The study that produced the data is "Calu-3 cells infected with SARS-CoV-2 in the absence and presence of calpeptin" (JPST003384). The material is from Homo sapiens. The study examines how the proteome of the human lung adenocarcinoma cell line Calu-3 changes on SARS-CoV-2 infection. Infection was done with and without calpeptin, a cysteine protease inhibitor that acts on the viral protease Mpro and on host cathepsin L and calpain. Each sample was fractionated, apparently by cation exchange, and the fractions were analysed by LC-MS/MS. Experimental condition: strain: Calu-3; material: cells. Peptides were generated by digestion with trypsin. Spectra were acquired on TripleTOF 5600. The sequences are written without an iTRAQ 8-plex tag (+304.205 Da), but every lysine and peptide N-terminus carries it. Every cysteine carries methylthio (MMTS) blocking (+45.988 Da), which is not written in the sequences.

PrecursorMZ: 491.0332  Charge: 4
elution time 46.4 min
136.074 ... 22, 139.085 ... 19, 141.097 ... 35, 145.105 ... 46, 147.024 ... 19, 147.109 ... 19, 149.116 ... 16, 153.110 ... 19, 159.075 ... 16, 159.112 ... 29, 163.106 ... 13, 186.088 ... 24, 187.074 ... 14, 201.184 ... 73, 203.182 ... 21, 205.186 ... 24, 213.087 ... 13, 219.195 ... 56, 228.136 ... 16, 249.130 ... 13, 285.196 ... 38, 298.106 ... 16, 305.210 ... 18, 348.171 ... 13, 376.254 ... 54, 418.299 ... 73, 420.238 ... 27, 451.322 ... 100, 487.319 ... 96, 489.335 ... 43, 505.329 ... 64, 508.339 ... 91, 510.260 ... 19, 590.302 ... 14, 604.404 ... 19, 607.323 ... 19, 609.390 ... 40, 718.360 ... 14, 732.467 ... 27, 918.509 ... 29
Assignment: LSVQGEVSTFTGK - very strong, 99%
Modified residues: only the fixed ones
Formula: C73[13C]14H145N21[15N]2O27
Source protein: Malectin (MLEC, Q14165)
Position in protein: 178-190
Order not fixed by the main ion series: G5-E6, V7-F10
Fragment assignments: 451.32 y1; 508.34 y2; 609.39 y3; 418.30 b1; 505.33 b2; 604.40 b3; 732.47 b4; 918.51 b6; 487.32 b2-H2O; 159.08 internal-TG; 186.09 internal-QG; 187.07 internal-GE; 228.14 internal-VQ